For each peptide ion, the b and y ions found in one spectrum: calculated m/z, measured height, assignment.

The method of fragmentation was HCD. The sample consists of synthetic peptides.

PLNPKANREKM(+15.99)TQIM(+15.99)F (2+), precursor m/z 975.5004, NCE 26
313.122|154 y2
325.187|308 b3
426.206|154 y3
762.901|385 b13 2+
813.411|385 y13 2+
819.443|1000 b14 2+
870.432|308 y14 2+
892.961|692 b15 2+
1020.559|77 b9
1148.653|154 b10

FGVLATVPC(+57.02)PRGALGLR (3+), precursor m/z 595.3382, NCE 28
175.119|30 y1
205.097|170 b2
304.166|250 b3
417.250|30 b4
488.287|30 b5
500.279|20 y9 2+
548.806|370 y10 2+
589.334|40 b6
598.340|150 y11 2+
648.864|710 y12 2+
684.382|1000 y13 2+
740.924|830 y14 2+
790.459|50 y15 2+
818.969|110 y16 2+

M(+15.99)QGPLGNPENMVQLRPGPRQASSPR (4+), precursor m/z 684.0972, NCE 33
175.119|93 y1
272.172|23 y2
276.101|256 b2
333.123|128 b3
526.783|81 y10 2+
560.642|35 y15 3+
598.657|116 y16 3+
645.331|35 y6
674.022|791 y18 3+
712.036|198 y19 3+
731.043|779 y20 3+
768.738|174 y21 3+
801.089|721 y22 3+
801.433|768 y7
820.096|1000 y23 3+
841.411|23 b15 2+
862.782|47 y24 3+
897.481|35 y16 2+
1010.529|163 y18 2+
1067.550|23 y19 2+
1096.061|70 y20 2+

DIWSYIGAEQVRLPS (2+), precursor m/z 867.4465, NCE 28
203.103|470 y2
229.118|120 b2
316.187|110 y3
415.198|140 b3
472.288|340 y4
502.230|160 b4
571.356|140 y5
665.293|70 b5
699.415|130 y6
753.391|60 y13 2+
778.377|100 b6
828.457|160 y7
835.398|50 b7
899.495|200 y8
956.516|1000 y9
1069.600|530 y10
1232.663|170 y11
1319.695|240 y12
1418.706|90 b12
1531.790|170 b13

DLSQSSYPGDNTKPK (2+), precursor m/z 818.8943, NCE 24
229.118|140 b2
244.166|280 y2
316.150|60 b3
372.261|30 y3
444.209|50 b4
473.308|10 y4
531.241|90 b5
587.351|90 y5
597.293|30 y11 2+
618.273|50 b6
661.323|110 y12 2+
702.378|10 y6
704.839|400 y13 2+
759.400|30 y7
761.381|130 y14 2+
781.336|100 b7
856.452|1000 y8
1019.516|200 y9
1050.438|10 b10
1106.548|220 y10
1193.580|270 y11
1265.528|20 b12
1321.638|40 y12
1393.623|50 b13
1408.670|40 y13

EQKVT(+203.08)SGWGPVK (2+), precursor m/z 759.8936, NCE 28
147.113|560 y1
258.108|500 b2
343.234|170 y3
386.203|120 b3
400.255|800 y4
485.272|640 b4
586.335|170 y5
631.343|140 y10 2+
643.356|520 y6
730.388|1000 y7
1034.515|220 y8
1133.584|390 y9